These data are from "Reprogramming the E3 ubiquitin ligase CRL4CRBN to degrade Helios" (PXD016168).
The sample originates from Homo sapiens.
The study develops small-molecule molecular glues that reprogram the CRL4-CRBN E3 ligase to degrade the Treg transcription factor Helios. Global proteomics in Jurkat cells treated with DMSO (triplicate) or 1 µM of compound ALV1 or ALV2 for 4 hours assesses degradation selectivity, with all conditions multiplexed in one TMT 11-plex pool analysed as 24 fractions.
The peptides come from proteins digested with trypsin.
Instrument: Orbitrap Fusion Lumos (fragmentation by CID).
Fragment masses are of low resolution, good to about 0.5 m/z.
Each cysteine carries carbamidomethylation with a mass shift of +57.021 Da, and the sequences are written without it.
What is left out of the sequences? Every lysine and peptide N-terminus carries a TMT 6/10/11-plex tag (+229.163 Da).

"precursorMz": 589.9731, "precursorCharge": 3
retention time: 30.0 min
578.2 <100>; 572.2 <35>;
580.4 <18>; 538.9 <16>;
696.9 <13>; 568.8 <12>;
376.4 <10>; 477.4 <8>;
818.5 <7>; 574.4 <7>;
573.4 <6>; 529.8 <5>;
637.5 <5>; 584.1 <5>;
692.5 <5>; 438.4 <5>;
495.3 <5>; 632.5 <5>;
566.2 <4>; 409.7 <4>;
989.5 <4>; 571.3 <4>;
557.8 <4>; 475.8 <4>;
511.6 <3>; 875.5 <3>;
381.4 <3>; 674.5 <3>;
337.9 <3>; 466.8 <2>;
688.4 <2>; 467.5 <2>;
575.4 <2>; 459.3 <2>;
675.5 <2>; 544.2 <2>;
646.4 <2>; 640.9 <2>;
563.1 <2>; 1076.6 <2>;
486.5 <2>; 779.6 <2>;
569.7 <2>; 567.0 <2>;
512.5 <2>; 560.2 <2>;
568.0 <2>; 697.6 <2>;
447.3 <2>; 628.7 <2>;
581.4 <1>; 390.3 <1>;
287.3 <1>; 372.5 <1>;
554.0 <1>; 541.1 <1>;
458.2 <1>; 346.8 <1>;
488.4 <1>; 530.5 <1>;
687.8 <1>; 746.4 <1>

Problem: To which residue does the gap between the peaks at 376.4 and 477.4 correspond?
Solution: The interval measures 101.0 and matches threonine (T), residue mass 101.0.

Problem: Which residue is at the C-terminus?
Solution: Lysine (K)

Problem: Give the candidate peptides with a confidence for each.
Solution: SGNSGWGNSTNTK
Confidence: secure, 99%
Competing matches: n/a

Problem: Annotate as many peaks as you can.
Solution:
580.4 b10-H2O^2+
538.9 b9^2+
696.9 b12^2+
568.8 y8^2+
376.4 y1
477.4 y2
818.5 b6
574.4 y3-NH3
529.8 b9-H2O^2+
637.5 b11-H2O^2+
692.5 y4
495.3 b8^2+
632.5 b5
409.7 b6^2+
989.5 b8
475.8 y7^2+
875.5 b7
674.5 y4-H2O
459.3 y2-H2O
646.4 b11^2+
640.9 y10^2+
1076.6 b9